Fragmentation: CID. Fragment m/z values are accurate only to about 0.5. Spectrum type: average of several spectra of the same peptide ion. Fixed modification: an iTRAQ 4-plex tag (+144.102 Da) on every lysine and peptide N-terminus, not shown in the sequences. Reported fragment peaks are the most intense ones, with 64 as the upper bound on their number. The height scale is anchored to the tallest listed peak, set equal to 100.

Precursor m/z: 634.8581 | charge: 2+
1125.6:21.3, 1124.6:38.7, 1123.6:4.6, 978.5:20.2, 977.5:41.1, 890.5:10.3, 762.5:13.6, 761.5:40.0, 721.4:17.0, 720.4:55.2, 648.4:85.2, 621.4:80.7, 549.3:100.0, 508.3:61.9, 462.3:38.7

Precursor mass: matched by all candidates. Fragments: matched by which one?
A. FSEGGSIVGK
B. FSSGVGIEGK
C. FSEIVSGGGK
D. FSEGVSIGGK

Answer: C

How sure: confident, 99%
Annotation: 462.3: y_4 | 508.3: b_3 | 549.3: y_5 | 621.4: b_4 | 648.4: y_6 | 720.4: b_5 | 721.4: b_5 isotope | 761.5: y_7 | 762.5: y_7 isotope | 890.5: y_8 | 977.5: y_9